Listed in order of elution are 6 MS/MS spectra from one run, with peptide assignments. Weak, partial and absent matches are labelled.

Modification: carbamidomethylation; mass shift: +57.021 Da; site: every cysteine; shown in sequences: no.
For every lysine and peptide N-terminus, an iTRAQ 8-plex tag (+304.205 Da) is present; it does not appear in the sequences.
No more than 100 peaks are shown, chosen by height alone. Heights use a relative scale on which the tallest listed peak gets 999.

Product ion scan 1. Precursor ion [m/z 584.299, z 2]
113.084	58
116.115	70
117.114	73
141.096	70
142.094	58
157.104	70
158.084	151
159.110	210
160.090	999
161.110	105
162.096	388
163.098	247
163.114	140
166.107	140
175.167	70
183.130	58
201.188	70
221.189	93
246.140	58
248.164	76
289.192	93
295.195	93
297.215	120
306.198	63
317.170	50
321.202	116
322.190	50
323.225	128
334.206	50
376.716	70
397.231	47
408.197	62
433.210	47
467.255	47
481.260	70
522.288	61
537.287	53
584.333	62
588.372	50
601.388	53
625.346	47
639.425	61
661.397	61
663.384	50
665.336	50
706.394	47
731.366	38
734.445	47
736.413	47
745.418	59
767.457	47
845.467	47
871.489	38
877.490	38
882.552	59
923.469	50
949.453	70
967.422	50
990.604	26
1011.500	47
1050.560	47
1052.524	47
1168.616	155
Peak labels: no ion series assigned
Ranking: unassigned

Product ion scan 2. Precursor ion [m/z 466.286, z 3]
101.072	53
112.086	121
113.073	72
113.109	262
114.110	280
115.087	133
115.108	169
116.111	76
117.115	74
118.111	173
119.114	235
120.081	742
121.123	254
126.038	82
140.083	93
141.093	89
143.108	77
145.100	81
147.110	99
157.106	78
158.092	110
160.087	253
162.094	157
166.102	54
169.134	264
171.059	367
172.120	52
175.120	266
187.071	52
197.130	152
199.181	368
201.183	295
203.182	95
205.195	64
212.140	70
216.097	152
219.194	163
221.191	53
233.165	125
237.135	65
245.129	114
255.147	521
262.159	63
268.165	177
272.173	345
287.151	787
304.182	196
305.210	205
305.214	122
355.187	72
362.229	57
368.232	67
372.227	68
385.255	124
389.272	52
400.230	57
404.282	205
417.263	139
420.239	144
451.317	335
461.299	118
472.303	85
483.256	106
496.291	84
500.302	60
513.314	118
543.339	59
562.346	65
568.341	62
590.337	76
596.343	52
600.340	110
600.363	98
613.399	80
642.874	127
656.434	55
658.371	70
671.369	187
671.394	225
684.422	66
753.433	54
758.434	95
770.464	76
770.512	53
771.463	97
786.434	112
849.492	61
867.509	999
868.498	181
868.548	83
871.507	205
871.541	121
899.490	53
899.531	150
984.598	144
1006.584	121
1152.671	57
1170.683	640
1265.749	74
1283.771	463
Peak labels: no ion series assigned
Ranking: unidentified

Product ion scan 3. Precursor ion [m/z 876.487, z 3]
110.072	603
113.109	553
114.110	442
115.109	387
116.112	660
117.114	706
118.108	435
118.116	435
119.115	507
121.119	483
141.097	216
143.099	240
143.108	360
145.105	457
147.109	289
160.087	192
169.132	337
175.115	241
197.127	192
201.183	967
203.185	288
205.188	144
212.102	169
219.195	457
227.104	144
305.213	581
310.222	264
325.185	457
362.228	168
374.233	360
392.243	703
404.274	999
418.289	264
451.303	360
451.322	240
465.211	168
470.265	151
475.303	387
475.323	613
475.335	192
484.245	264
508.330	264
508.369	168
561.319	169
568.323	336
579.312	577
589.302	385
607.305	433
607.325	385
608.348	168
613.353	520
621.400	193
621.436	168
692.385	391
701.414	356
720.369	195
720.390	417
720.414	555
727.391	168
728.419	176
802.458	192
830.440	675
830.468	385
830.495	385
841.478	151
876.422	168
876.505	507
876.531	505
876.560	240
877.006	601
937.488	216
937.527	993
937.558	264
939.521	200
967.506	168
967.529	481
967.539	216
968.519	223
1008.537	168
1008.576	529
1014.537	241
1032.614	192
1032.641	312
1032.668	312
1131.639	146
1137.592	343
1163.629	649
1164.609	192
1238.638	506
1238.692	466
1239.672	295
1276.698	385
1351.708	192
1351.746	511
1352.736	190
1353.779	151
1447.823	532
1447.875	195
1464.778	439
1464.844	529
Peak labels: no ion series assigned
Ranking: unknown

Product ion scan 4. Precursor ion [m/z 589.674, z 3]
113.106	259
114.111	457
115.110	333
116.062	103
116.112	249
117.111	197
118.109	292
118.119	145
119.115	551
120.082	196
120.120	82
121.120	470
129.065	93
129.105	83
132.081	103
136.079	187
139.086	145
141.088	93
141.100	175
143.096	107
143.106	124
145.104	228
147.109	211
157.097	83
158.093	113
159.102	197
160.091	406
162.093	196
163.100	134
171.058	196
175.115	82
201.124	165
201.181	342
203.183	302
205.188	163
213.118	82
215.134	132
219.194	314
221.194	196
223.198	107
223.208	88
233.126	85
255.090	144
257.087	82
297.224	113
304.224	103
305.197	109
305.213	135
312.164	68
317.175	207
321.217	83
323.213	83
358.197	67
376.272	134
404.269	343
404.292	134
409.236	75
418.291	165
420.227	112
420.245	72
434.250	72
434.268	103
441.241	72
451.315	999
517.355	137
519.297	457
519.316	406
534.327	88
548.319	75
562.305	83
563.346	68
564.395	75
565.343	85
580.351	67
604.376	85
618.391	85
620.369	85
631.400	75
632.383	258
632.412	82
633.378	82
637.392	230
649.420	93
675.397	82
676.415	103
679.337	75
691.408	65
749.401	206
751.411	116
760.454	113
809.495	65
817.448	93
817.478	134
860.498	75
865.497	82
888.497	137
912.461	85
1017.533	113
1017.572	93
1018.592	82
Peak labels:
* 113.106 = reporter ion
* 114.111 = reporter ion
* 115.110 = reporter ion
* 116.112 = reporter ion
* 117.111 = reporter ion
* 118.109 = reporter ion
* 118.119 = reporter ion
* 119.115 = reporter ion
* 120.120 = reporter ion
* 121.120 = reporter ion
* 451.315 = y1
* 519.316 = b2
* 620.369 = y2-NH3
* 632.383 = b3
* 637.392 = y2
* 760.454 = b4
* 817.478 = b5
* 888.497 = b6
* 1017.533 = b7
Ranking:
  VDLQGAELWK (confidence 90%)
Modifications: only the fixed ones; Monoisotopic mass: 1766.0188 Da; Intensity explained: 34%; Protein: T-box transcription factor TBX18 (Tbx18, Q9EPZ6)

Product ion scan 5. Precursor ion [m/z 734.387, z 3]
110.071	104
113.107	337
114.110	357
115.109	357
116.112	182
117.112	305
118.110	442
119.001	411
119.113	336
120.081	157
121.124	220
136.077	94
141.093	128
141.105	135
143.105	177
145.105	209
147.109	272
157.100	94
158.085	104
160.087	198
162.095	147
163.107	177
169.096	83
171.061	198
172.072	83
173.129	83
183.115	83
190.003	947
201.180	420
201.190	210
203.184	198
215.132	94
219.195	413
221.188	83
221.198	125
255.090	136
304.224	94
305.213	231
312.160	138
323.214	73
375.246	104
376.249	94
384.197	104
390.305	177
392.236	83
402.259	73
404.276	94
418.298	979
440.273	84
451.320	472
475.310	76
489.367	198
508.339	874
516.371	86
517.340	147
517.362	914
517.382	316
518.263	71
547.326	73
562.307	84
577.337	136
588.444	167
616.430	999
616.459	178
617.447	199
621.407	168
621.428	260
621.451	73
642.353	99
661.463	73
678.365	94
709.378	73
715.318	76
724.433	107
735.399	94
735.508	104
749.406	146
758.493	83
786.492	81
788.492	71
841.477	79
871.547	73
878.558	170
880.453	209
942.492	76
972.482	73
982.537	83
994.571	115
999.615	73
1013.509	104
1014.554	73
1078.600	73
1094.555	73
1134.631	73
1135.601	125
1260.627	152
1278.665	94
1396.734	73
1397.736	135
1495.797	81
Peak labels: no ion series assigned
Ranking: unidentified

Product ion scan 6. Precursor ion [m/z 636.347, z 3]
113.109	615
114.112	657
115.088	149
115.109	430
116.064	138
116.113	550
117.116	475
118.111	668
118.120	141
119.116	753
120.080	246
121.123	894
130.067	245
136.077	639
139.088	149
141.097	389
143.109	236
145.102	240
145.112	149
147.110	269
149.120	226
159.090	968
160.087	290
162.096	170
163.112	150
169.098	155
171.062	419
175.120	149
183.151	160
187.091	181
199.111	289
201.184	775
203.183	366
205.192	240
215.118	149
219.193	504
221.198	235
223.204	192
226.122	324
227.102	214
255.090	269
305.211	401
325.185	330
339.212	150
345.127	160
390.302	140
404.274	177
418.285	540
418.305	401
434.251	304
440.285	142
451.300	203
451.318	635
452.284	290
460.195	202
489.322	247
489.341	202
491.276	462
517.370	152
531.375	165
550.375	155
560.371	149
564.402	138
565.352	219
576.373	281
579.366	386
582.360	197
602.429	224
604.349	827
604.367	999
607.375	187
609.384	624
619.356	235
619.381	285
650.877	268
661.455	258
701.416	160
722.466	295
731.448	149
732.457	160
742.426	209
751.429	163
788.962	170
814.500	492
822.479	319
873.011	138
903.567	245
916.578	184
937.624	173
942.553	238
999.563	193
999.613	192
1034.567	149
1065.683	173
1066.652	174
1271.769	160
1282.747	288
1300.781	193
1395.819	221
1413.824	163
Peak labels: no ion series assigned
Ranking: no confident match

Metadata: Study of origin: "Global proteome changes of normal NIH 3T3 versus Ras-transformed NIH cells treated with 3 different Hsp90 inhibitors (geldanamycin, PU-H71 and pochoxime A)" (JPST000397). The sample comes from Mus musculus. Cell pellets after 24 h inhibitor or DMSO treatment; tryptic digestion, iTRAQ 8-plex labelling, peptide fractionation, LC-MS/MS on TripleTOF 5600, quantification with ProteinPilot. Recorded for this sample: material: cultured fibroblast cells; time: 24 h treatment; medium: DMEM with 10% fetal bovine serum; mixed in run: normal NIH-3T3 and Ras-transformed NIH-3T3 cells treated with vehicle (DMSO), geldanamycin, PU-H71 or pochoxime A. Protease for the digest: trypsin. Acquisition was done on TripleTOF 5600.